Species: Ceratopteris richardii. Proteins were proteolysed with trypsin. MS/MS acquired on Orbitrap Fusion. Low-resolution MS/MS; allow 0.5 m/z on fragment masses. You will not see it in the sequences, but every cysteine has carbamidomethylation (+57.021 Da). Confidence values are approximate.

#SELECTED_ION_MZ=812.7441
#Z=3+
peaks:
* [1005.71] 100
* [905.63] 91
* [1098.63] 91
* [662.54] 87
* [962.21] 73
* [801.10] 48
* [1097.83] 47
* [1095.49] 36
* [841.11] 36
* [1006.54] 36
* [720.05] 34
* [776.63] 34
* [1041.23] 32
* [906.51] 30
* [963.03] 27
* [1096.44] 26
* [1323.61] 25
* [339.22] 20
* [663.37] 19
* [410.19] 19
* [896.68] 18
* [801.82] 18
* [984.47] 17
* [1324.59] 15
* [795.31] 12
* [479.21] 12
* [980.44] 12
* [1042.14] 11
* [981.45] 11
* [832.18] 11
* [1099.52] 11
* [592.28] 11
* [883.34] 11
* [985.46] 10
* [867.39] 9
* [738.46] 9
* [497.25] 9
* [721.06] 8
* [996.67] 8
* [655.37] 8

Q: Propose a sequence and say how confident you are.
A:
  QLNASLEEIDPEITDIIEHEK | 99%

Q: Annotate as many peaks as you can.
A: b3-NH3 339.22; b4-NH3 410.19; b5-NH3 497.25; y5 655.37; y11++ 662.54; y12++ 720.05; b7-H2O 738.46; y13++ 776.63; y14++ 841.11; b8-H2O 867.39; y7 883.34; y15++ 905.63; y16++ 962.21; b9-H2O 980.44; y8 984.47; y8 M+1 985.46; y17-H2O++ 996.67; y17++ 1005.71; y18++ 1041.23; y19++ or y9 1097.83; y11 1323.61; y11 M+1 1324.59